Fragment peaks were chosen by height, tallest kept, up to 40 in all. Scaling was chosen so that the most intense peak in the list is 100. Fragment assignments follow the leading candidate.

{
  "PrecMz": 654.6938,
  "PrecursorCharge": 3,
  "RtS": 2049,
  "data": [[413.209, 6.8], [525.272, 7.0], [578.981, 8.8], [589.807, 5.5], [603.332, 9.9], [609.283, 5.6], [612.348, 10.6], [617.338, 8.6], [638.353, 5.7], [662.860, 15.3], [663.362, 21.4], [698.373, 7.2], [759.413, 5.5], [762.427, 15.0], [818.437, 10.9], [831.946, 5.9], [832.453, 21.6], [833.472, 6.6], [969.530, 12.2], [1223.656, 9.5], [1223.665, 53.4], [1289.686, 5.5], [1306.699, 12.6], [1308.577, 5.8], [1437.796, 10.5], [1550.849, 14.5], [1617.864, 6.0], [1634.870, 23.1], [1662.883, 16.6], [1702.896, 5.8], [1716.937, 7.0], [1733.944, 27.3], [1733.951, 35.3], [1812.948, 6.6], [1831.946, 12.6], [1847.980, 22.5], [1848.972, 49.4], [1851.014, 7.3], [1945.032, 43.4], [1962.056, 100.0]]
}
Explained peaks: 413.209 y3 | 663.362 y5 | 762.427 y6 | 833.472 y7 | 1223.665 y11 | 612.348 y11(2+) | 662.860 y12(2+) | 1437.796 y13 | 1634.870 y15 | 1733.944 y16 | 1848.972 y17 | 525.272 b5 | 638.353 b6 | 603.332 y11-H2O(2+) | 1306.699 y12-H2O | 1617.864 y15-NH3 | 1716.937 y16-NH3 | 1831.946 y17-NH3 | 818.437 b8-H2O | 1962.056 parent
Proposed peptide: LDVT[Dehydrated]NLTPGVHAVHIHEK (65%); or LD[Dehydrated]VTNLTPGVHAVHIHEK (20%)
These differ only in where the modification sits.
From protein: Superoxide dismutase family protein (D1631_03185, A0A3M7TDQ3); Taxon: Chryseobacterium nematophagum; Neutral mass: 1961.060 Da

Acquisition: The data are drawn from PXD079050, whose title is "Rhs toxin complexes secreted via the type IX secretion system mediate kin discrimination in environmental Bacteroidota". The material is from Chryseobacterium nematophagum. Conditions of this sample: material: culture supernatant (secreted proteins); time: overnight culture; extract: TCA precipitation. For digestion, trypsin was used. Acquired on timsTOF HT.